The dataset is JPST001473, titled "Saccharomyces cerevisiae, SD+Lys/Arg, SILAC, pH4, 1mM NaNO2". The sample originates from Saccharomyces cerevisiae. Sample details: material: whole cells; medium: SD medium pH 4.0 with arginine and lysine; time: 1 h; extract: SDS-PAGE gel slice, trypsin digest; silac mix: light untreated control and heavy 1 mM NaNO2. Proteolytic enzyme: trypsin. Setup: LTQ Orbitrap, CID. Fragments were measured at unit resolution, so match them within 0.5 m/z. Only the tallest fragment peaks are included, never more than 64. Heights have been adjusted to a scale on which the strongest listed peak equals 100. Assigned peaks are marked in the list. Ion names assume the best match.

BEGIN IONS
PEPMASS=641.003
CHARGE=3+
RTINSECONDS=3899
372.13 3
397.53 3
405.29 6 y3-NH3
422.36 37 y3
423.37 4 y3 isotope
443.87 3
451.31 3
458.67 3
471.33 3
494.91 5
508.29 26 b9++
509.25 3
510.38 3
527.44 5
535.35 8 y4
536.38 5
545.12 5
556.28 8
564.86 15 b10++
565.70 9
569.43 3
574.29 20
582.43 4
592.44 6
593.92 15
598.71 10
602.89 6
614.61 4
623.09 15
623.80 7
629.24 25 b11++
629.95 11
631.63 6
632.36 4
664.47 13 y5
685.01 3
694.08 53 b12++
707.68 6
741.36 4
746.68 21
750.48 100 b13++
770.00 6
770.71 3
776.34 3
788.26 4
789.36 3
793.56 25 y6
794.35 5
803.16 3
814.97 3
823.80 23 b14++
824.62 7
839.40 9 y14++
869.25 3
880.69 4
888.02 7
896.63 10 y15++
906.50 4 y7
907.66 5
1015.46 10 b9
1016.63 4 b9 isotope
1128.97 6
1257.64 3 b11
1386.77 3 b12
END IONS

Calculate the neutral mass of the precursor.
1919.987 Da; that is (m/z − 1.00728) times 3.

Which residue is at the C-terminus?
K, that is, lysine.

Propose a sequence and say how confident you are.
(ac)-SDSQQSIKVLEELFQK (strong, 85%)

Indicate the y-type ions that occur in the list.
y3, y4, y5, y6, y7, y14 and y15.

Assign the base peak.
The ion b13++ gives the peak at m/z 750.48; it corresponds to the first 13 residues (SDSQQSIKVLEEL), charge 2+.

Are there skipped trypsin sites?
1 missed: after K8.

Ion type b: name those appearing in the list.
b9, b10, b11, b12, b13 and b14.